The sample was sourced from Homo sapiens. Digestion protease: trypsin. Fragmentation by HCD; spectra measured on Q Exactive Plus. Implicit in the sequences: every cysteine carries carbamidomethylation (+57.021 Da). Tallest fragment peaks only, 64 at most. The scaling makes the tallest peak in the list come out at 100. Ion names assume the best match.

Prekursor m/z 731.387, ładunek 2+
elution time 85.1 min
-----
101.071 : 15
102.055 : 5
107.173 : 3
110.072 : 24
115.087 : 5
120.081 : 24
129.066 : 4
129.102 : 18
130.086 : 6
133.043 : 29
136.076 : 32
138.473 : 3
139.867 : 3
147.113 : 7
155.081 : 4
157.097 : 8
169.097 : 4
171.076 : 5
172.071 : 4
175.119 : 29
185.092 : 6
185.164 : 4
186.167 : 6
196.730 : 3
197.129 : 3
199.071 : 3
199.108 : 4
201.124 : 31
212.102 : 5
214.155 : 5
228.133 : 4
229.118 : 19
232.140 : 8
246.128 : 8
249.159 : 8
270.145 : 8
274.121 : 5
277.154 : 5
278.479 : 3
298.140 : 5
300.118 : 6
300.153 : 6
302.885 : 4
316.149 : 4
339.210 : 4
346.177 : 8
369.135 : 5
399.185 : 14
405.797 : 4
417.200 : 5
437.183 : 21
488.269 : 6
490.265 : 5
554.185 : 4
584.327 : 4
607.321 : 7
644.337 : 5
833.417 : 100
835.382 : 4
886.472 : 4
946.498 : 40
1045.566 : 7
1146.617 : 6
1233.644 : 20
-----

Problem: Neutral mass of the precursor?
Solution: It comes to 1460.759 Da, via (m/z − 1.00728) × 2.

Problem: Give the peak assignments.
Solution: immonium E (102.055); y(1)+ (175.119); a(2)+ (201.124); b(2)+ (229.118); b(3)-H2O+ (298.140); b(3)+ (316.149); internal TIM (346.177); b(4)-H2O+ (399.185); b(4)+ (417.200); y(5)+ (607.321); y(7)+ (833.417); y(8)+ (946.498); y(9)+ (1045.566); y(10)+ (1146.617); y(11)+ (1233.644)

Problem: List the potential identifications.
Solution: VESTVIPESTIMR
Est. probability: 0.99
Close rivals: none in contention